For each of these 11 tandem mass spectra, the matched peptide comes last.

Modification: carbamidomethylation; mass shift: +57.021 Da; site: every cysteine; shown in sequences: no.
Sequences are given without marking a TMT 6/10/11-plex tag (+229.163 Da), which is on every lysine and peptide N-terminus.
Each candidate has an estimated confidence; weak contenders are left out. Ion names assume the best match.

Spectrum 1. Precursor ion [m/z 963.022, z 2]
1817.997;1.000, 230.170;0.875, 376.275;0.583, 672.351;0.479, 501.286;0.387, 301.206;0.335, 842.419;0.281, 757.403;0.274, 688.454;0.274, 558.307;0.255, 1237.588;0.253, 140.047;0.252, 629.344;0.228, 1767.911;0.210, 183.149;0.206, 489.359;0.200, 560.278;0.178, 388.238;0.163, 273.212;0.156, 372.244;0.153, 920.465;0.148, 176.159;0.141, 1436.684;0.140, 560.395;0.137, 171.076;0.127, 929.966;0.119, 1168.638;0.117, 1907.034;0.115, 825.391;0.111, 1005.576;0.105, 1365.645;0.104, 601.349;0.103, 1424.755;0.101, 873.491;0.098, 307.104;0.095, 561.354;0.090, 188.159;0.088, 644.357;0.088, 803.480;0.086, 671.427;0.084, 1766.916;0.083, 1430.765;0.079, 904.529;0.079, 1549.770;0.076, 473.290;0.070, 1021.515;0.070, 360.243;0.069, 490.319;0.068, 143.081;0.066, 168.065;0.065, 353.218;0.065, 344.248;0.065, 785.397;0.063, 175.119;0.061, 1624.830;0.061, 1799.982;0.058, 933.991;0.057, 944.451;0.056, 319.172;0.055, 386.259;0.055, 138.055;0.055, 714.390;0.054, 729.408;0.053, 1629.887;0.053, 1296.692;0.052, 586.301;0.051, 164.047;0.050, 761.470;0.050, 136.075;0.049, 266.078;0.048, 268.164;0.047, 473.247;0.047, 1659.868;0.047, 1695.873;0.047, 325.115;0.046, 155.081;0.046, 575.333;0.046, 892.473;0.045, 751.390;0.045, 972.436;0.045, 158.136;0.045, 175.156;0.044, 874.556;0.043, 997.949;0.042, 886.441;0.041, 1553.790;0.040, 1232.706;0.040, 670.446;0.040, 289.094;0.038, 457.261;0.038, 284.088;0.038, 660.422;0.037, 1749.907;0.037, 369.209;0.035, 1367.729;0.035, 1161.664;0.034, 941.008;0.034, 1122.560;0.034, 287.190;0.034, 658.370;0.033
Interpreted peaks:
immonium Y	136.075
whole tag	230.170
a1	273.212
b1	301.206
a2	344.248
b2	372.244
y1	376.275
a3	473.290
y2	489.359
b3	501.286
b4	558.307
y3	560.395
a5	601.349
b5	629.344
y4-H2O	670.446
y4-NH3	671.427
y4	688.454
a6	729.408
b6	757.403
y5	803.480
a7	892.473
y6	904.529
b7	920.465
y7	1005.576
b8	1021.515
b9	1122.560
y8	1168.638
b10	1237.588
y9	1296.692
b11	1365.645
y10	1367.729
y11	1424.755
b12	1436.684
b13	1549.770
y12	1553.790
y13	1624.830
Best candidate: AAEGAQYTTDQAIK
Chance of being right: 99%
Mods: only the fixed ones | Elemental formula: C78[13C]8H139N19[15N]2O28 | Intensity explained: 49% | From protein: Kinesin motor domain-containing protein (NEMVEDRAFT_v1g167011, A7S6A9)

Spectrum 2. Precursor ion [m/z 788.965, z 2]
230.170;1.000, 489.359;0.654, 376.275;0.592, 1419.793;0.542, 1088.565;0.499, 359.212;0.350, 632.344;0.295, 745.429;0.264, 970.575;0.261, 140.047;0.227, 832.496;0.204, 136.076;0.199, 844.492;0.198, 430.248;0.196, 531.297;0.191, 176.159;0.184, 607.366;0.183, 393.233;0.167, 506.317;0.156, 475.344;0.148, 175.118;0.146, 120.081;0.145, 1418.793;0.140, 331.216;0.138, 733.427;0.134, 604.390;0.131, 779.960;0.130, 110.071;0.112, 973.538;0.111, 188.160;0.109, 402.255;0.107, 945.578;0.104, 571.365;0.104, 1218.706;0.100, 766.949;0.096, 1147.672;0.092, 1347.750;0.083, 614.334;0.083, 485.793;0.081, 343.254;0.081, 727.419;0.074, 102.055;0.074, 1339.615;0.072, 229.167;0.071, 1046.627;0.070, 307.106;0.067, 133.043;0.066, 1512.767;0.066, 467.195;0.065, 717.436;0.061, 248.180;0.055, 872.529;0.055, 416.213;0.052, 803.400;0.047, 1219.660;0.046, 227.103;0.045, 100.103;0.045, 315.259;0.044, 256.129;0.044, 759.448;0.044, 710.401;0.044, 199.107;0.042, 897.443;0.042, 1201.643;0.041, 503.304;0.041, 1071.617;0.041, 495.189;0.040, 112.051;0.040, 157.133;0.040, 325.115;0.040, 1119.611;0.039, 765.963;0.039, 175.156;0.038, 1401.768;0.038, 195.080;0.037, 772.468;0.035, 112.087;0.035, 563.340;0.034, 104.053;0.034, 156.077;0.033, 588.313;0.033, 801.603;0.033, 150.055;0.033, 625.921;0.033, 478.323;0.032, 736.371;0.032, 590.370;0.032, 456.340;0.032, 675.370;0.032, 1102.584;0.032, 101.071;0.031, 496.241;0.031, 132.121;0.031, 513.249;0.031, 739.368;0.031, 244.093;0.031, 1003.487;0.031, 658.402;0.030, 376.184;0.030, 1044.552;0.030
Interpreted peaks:
immonium E	102.055
whole tag	230.170
a1	331.216
b1	359.212
y1	376.275
a2	402.255
b2	430.248
y2	489.359
a3	503.304
b3	531.297
y3	604.390
b4-H2O	614.334
b4	632.344
a5	717.436
b5-H2O	727.419
y4	733.427
b5	745.429
parent-H2O++	779.960
y5	832.496
b6	844.492
y6	945.578
b7	973.538
y7	1046.627
b8	1088.565
y8	1147.672
b9	1201.643
y9	1218.706
Best candidate: EATTIVEDIK
Chance of being right: 99%
Mods: only the fixed ones | Elemental formula: C64[13C]8H123N13[15N]2O23 | Intensity explained: 52% | From protein: Suppressor of Ty 6 homolog (NEMVEDRAFT_v1g192816, A7SRR7)

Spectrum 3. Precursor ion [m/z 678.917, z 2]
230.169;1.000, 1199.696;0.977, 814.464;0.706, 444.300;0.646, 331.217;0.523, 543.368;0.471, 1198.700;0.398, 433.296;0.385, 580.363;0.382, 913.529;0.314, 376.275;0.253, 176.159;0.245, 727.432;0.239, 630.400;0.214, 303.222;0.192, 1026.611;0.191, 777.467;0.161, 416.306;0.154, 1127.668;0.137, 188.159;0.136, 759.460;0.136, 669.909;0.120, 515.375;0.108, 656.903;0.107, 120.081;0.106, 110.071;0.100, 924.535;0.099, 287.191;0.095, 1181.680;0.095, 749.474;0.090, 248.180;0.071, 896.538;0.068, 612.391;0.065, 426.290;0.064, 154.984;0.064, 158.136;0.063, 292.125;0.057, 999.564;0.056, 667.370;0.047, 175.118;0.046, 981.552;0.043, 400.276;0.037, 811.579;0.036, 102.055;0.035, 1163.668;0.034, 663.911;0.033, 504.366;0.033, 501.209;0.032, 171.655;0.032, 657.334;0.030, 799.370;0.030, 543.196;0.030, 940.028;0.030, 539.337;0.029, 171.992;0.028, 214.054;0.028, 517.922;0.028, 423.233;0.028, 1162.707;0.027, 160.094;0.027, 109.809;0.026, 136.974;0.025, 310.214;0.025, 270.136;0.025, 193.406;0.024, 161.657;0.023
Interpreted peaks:
immonium F	120.081
whole tag	230.169
a1	303.222
b1	331.217
y1	376.275
a2	416.306
b2-H2O	426.290
y2	433.296
b2	444.300
a3	515.375
b3	543.368
y3	580.363
b4-H2O	612.391
b4	630.400
parent-H2O++	669.909
y4	727.432
a5	749.474
b5-H2O	759.460
b5	777.467
y5	814.464
a6	896.538
y6	913.529
b6	924.535
b7	981.552
y7	1026.611
Best candidate: TLVSFFGK
Chance of being right: 99%
Mods: only the fixed ones | Elemental formula: C60[13C]8H107N11[15N]2O15 | Intensity explained: 66% | From protein: Integrin beta (NEMVEDRAFT_v1g80868, A7RGD5)

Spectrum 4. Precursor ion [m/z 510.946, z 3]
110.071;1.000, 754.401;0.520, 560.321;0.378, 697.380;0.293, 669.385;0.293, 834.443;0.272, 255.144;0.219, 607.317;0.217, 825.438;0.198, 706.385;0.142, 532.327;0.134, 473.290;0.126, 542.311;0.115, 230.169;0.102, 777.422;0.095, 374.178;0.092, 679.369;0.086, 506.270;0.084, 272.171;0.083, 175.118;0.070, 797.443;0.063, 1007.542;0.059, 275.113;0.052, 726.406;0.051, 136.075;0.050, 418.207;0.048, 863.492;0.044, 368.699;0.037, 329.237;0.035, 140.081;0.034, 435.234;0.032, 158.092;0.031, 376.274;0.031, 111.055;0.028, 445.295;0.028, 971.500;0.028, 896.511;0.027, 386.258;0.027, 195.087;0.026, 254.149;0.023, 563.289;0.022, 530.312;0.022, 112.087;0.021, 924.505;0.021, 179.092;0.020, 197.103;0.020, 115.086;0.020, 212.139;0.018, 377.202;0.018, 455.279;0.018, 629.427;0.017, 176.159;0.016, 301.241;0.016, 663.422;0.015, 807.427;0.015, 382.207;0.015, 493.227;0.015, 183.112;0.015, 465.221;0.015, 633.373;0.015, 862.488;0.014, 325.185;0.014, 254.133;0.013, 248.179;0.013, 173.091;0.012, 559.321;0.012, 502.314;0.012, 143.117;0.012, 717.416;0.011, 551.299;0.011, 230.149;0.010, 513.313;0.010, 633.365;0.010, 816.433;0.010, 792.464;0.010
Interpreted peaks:
immonium H	110.071
immonium R-NH3	112.087
immonium Y	136.075
y1-NH3	158.092
internal TA	173.091
y1	175.118
internal HG	195.087
whole tag	230.169
y2-NH3	255.144
y2	272.171
a1	301.241
b1	329.237
b6-H2O++	368.699
b2	386.258
y3-NH3	418.207
y3	435.234
a3	445.295
b3-H2O	455.279
b3	473.290
y4	506.270
a4	532.327
b4-H2O	542.311
b4	560.321
y5	607.317
a5	669.385
b5-H2O	679.369
b5	697.380
y6	706.385
a6	726.406
b6	754.401
y7	777.422
a7	797.443
b7-H2O	807.427
y8-H2O	816.433
b7	825.438
y8	834.443
a8	896.511
b8	924.505
y9	971.500
b9-H2O	1007.542
Best candidate: VGSSHGAVTAYPR
Chance of being right: 99%
Mods: only the fixed ones | Elemental formula: C64[13C]4H108N19[15N]O20 | Intensity explained: 88% | From protein: MCM AAA-lid domain-containing protein (NEMVEDRAFT_v1g5909, A7T9E8)

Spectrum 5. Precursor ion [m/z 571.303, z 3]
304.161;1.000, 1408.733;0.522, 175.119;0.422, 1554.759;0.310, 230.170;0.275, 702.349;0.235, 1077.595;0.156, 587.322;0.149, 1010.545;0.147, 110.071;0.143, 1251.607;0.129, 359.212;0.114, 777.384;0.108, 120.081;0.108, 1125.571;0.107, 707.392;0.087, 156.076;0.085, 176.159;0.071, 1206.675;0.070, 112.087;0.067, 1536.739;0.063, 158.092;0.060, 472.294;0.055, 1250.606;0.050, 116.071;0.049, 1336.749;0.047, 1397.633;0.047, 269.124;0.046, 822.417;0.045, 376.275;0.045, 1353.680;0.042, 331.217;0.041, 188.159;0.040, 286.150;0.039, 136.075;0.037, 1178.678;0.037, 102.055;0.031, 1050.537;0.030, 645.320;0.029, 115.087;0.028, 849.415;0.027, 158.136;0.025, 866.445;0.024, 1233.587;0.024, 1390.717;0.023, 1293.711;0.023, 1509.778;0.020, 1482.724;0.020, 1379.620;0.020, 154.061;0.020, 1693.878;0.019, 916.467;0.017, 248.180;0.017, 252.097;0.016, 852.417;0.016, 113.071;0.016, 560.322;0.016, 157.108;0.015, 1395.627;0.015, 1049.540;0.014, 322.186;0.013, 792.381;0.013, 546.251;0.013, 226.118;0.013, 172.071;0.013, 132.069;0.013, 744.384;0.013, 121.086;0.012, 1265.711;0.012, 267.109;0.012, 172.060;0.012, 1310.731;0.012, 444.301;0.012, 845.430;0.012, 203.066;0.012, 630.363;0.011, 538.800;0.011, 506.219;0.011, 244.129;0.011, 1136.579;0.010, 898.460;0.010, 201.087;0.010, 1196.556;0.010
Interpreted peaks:
immonium E	102.055
immonium R-NH3	112.087
immonium F	120.081
immonium F isotope	121.086
y1-H2O	157.108
y1-NH3	158.092
y1	175.119
internal SD	203.066
whole tag	230.170
y2-H2O	286.150
y2	304.161
a1	331.217
b1	359.212
a2	444.301
b2	472.294
y4	506.219
internal KSD	560.322
b3	587.322
b4	702.349
internal DFKS	707.392
b5	849.415
y6	1010.545
y7	1125.571
a6	1178.678
b6	1206.675
a7	1265.711
b7	1293.711
y9	1353.680
b8-H2O	1390.717
b8	1408.733
Best candidate: ELDDFKSDER
Chance of being right: 99%
Mods: only the fixed ones | Elemental formula: C68[13C]8H120N16[15N]2O26 | Intensity explained: 65% | From protein: Coronin (NEMVEDRAFT_v1g157985, A7RFP3)

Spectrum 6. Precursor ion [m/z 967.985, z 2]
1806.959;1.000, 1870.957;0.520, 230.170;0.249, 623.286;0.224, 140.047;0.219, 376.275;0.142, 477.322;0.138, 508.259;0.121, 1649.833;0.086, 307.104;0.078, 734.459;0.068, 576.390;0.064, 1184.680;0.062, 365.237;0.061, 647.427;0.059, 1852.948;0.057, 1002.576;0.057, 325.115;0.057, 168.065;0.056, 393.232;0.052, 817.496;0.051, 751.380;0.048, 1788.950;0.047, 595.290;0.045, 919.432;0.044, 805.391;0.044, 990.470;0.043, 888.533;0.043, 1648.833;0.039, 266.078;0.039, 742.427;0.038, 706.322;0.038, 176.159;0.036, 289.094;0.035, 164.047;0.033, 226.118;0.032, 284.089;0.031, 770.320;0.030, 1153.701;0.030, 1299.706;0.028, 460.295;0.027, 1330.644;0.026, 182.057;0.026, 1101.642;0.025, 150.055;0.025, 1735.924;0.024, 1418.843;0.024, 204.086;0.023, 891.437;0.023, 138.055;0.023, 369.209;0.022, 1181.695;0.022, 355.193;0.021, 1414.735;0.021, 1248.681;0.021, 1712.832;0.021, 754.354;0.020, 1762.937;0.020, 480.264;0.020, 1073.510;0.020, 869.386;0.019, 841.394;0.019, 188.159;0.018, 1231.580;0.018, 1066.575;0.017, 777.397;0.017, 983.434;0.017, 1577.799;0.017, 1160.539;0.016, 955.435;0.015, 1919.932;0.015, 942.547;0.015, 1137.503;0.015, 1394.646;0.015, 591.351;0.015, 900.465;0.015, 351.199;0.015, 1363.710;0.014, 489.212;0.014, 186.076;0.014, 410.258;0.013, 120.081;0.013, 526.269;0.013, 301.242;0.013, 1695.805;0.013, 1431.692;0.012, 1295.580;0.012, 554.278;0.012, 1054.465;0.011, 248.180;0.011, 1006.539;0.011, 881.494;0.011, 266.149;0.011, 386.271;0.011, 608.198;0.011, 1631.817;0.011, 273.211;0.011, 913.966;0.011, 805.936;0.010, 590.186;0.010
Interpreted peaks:
whole tag	230.170
a1	365.237
y1	376.275
b1	393.232
y2-NH3	460.295
y2	477.322
a2	480.264
b2	508.259
y3	576.390
a3	595.290
b3	623.286
y4	647.427
b4-CH4SO	706.322
y5	734.459
b4	770.320
b5-CH4SO	805.391
y6-CH4SO	817.496
a5	841.394
b5	869.386
y6	881.494
y7-CH4SO	888.533
b6-CH4SO	919.432
a6	955.435
b6	983.434
b7-CH4SO	990.470
y8-CH4SO	1002.576
b7	1054.465
y8	1066.575
y9-CH4SO	1101.642
b8-CH4SO	1137.503
y10-CH4SO	1248.681
b10-CH4SO	1295.580
y11-CH4SO	1363.710
b11-CH4SO	1394.646
Best candidate: YDDM[+15.9949]VNAM[+15.9949]SAVTK
Chance of being right: 99%
Mods: oxidation on M4 and oxidation on M8 | Elemental formula: C76[13C]8H137N17[15N]2O28S2 | Intensity explained: 36% | From protein: 14-3-3 domain-containing protein (NEMVEDRAFT_v1g165473, A7S252)

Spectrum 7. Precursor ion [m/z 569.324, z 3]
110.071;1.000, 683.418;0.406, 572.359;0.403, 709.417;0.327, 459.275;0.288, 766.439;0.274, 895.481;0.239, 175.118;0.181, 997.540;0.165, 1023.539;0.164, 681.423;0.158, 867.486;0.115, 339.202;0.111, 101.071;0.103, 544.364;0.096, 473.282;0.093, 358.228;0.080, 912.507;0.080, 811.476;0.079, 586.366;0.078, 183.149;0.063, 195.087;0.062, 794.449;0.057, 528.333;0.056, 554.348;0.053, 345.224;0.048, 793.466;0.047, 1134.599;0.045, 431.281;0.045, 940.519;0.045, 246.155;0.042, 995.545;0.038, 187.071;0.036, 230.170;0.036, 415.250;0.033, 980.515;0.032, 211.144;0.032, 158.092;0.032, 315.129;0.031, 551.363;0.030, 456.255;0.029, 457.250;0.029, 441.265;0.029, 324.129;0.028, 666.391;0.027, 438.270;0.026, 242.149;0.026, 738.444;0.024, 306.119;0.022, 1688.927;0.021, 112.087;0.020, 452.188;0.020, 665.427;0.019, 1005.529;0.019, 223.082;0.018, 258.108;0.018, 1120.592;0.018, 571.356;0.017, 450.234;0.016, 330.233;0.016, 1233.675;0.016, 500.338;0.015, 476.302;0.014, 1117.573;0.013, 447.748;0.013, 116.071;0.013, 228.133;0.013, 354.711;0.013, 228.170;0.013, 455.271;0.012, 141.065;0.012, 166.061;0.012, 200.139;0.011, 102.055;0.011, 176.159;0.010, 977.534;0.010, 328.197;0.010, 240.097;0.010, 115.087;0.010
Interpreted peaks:
immonium Q	101.071
immonium E	102.055
immonium H	110.071
immonium R-NH3	112.087
y1-NH3	158.092
y1	175.118
internal PL-CO	183.149
internal GE	187.071
internal HG	195.087
internal QV-CO	200.139
internal PL	211.144
internal QV	228.133
whole tag	230.170
internal EQ-H2O	240.097
internal LQ	242.149
y2	246.155
internal EQ	258.108
internal HGE-H2O	306.119
internal GEQ	315.129
internal HGE	324.129
y3-NH3	328.197
a1	330.233
internal QPL	339.202
y3	345.224
b1	358.228
a2	431.281
internal PLQV	438.270
b2-H2O	441.265
internal HGEQ	452.188
y4-H2O	455.271
y4-NH3	456.255
b2	459.275
y4	473.282
a3	544.364
b3-H2O	554.348
b3	572.359
y5	586.366
y6-NH3	666.391
a4	681.423
y6	683.418
b4	709.417
a5	738.444
b5	766.439
y7-NH3	794.449
y7	811.476
a6	867.486
b6	895.481
y8	940.519
y9-NH3	980.515
a7	995.545
y9	997.540
b7-H2O	1005.529
b7	1023.539
y10-NH3	1117.573
b8	1120.592
y10	1134.599
b9	1233.675
Best candidate: QTLHGEQPLQVAR
Chance of being right: 99%
Mods: only the fixed ones | Elemental formula: C71[13C]4H125N22[15N]O22 | Intensity explained: 92% | From protein: 26S proteasome regulatory subunit 7 (NEMVEDRAFT_v1g189255, A7SFJ3)

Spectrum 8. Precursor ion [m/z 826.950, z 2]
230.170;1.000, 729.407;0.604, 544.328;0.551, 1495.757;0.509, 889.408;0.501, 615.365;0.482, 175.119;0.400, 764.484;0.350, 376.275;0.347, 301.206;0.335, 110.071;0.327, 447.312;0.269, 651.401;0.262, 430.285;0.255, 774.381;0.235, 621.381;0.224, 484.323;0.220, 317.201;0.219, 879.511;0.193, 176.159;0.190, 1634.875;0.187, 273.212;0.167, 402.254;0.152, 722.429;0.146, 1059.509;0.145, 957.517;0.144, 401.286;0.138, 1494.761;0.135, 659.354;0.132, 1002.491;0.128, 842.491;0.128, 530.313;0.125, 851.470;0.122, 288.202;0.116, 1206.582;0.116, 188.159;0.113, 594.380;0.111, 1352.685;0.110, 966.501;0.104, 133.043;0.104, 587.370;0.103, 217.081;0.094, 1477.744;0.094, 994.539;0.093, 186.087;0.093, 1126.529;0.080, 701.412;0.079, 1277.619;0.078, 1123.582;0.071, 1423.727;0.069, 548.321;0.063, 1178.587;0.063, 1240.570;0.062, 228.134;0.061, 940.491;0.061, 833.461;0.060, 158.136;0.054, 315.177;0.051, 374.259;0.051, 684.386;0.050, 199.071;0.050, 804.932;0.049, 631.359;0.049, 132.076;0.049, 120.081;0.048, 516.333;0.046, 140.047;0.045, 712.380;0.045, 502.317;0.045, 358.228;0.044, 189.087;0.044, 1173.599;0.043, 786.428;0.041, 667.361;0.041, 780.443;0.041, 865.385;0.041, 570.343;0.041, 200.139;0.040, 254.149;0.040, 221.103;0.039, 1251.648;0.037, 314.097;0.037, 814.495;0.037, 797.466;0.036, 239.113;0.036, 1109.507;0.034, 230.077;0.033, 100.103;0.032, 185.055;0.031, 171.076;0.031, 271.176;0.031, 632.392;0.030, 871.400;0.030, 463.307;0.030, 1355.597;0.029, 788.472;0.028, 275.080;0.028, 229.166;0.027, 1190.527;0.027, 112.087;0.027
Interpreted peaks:
immonium F	120.081
whole tag	230.170
a1	273.212
b1	301.206
a2	374.259
y1	376.275
b2	402.254
y2-NH3	430.285
y2	447.312
a3	502.317
b3	530.313
y3	594.380
a4	631.359
y4	651.401
b4	659.354
y5	764.484
b5	774.381
b6-H2O	871.400
y6	879.511
b6	889.408
y7	994.539
b7	1002.491
b8	1059.509
y8	1123.582
a9	1178.587
b9	1206.582
y9	1251.648
b10	1277.619
y10	1352.685
Best candidate: ATQEDDLGFAK
Chance of being right: 99%
Mods: only the fixed ones | Elemental formula: C67[13C]8H119N15[15N]2O24 | Intensity explained: 42% | From protein: SH3 domain-containing protein (NEMVEDRAFT_v1g229989, A7SE08)

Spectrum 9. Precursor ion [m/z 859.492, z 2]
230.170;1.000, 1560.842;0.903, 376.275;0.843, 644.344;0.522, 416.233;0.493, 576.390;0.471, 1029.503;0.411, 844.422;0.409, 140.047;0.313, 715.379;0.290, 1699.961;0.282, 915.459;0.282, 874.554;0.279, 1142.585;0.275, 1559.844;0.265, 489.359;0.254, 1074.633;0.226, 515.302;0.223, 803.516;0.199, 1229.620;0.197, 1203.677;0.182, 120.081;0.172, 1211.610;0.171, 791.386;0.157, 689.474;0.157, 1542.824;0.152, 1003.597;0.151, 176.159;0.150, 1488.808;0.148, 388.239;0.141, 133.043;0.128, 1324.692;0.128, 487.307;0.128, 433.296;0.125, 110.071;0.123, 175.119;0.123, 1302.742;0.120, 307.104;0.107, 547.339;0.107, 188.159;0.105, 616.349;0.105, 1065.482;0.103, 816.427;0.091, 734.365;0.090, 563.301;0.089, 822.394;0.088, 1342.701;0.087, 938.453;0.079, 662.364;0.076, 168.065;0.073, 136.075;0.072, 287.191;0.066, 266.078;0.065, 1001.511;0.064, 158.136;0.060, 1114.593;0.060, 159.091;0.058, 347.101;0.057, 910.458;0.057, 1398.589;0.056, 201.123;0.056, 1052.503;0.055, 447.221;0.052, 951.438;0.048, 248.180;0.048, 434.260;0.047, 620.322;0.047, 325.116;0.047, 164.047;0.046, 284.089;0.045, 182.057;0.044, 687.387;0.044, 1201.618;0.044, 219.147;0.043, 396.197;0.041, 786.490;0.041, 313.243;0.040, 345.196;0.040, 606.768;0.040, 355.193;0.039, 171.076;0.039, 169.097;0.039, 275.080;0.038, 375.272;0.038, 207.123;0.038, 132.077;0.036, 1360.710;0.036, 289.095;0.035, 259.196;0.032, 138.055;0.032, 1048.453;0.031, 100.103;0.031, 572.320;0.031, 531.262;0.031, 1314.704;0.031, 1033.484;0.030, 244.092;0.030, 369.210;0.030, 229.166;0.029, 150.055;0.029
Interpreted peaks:
internal LS	201.123
whole tag	230.170
a1	259.196
b1	287.191
y1	376.275
a2	388.239
b2	416.233
a3	487.307
y2	489.359
b3	515.302
y3	576.390
a4	616.349
b4	644.344
a5	687.387
y4	689.474
b5	715.379
y5-NH3	786.490
y5	803.516
a6	816.427
b6	844.422
y6	874.554
b7	915.459
a8	1001.511
y7	1003.597
b8	1029.503
y8	1074.633
a9	1114.593
b9	1142.585
a10	1201.618
y9	1203.677
b10-H2O	1211.610
b10	1229.620
y10	1302.742
a11	1314.704
b11-H2O	1324.692
b11	1342.701
Best candidate: GEVEAEANLSIK
Chance of being right: 99%
Mods: only the fixed ones | Elemental formula: C69[13C]8H130N16[15N]2O25 | Intensity explained: 59% | From protein: Ig-like domain-containing protein (NEMVEDRAFT_v1g60863, A7RGL5)

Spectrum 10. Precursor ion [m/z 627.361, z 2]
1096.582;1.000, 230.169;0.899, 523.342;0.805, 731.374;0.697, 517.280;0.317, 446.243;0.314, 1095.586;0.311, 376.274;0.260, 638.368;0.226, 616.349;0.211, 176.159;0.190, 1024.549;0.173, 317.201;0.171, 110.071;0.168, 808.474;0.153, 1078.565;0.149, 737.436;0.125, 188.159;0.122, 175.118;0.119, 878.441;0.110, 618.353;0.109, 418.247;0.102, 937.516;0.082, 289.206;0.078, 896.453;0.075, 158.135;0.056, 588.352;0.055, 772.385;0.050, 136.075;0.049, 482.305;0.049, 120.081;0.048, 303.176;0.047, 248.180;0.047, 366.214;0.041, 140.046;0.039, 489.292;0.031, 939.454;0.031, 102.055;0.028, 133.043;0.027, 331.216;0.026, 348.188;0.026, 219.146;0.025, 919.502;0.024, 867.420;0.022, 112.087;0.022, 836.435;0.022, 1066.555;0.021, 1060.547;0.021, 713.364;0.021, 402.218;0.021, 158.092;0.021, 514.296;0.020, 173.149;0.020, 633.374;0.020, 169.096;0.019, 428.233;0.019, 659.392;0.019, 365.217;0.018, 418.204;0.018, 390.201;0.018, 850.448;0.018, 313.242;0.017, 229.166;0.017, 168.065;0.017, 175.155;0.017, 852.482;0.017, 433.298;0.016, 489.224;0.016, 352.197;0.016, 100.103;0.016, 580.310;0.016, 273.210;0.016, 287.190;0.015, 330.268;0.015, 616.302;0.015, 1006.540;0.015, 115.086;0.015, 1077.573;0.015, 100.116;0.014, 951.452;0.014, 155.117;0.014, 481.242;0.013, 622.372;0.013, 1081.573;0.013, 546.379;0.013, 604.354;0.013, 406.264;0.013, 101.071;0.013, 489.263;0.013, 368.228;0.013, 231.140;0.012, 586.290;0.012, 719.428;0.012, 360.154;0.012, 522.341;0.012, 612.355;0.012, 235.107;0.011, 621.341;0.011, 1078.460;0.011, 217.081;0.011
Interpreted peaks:
immonium E	102.055
immonium F	120.081
whole tag	230.169
a1	289.206
b1	317.201
y1	376.274
a2	418.247
b2-H2O	428.233
b2	446.243
b3	517.280
y2	523.342
a4	588.352
b4	616.349
parent-H2O++	618.353
y3-NH3	621.341
y3	638.368
b5-H2O	713.364
y4-H2O	719.428
b5	731.374
y4	737.436
y5	808.474
a6	850.448
b6	878.441
y6-H2O	919.502
y6	937.516
Best candidate: SEAVDFK
Chance of being right: 99%
Mods: only the fixed ones | Elemental formula: C51[13C]8H94N10[15N]2O17 | Intensity explained: 57% | From protein: BRO1 domain-containing protein (NEMVEDRAFT_v1g181204, A7RRP2)

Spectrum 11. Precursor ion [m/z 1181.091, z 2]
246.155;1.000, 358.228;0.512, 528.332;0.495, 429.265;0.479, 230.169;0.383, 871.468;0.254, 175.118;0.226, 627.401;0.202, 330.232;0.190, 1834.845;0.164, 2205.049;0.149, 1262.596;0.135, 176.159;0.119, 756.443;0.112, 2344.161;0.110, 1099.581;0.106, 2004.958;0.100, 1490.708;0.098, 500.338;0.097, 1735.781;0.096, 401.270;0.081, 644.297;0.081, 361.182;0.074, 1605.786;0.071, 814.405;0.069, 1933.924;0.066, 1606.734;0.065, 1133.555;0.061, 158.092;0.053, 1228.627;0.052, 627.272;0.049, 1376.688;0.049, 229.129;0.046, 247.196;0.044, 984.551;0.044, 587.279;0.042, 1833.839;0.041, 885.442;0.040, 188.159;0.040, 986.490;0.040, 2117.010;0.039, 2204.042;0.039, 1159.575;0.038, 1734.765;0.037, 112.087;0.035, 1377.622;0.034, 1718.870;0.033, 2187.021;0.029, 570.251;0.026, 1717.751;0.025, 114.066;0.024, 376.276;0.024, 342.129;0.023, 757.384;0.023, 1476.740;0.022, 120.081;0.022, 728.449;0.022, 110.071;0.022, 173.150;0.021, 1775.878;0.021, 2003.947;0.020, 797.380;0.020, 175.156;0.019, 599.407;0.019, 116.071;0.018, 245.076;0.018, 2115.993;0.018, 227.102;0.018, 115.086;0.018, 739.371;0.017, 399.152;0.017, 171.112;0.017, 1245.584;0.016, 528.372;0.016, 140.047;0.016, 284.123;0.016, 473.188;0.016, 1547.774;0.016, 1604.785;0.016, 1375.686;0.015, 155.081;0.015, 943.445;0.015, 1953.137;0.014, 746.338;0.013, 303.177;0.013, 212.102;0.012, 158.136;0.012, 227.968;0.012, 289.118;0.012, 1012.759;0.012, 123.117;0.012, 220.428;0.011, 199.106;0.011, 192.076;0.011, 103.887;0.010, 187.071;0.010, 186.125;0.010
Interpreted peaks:
immonium R-NH3	112.087
immonium F	120.081
internal GP	155.081
y1-NH3	158.092
internal AV	171.112
y1	175.118
internal DA	187.071
internal PE-CO	199.106
internal PE	227.102
y2-NH3	229.129
whole tag	230.169
internal ED	245.076
y2	246.155
internal GPE	284.123
a1	330.232
internal PED	342.129
b1	358.228
y3	361.182
internal GPED	399.152
a2	401.270
b2	429.265
internal EDLD	473.188
a3	500.338
b3	528.332
y5-NH3	570.251
y5	587.279
a4	599.407
y6-NH3	627.272
b4	627.401
y6	644.297
a5	728.449
y7-H2O	739.371
b5	756.443
y7	757.384
y8-NH3	797.380
y8	814.405
b6	871.468
y9	885.442
b7	984.551
y10	986.490
b8	1099.581
y11	1133.555
b9	1228.627
y12	1262.596
b10	1375.686
y13	1377.622
b11	1476.740
y14	1490.708
b12	1547.774
b13	1604.785
y16-NH3	1717.751
y16	1734.765
y17	1833.839
y19	2003.947
Best candidate: QAVVEDLDEFTAGLGPEDAR
Chance of being right: 99%
Mods: only the fixed ones | Elemental formula: C99[13C]4H162N25[15N]O37 | Intensity explained: 77% | From protein: HECT-type E3 ubiquitin transferase (NEMVEDRAFT_v1g170394, A7SGI6)

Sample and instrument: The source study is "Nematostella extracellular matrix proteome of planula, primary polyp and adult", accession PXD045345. Sampled organism(s): Nematostella vectensis. Proteolysis was carried out with trypsin. The mass spectrometer used for acquisition was Q Exactive.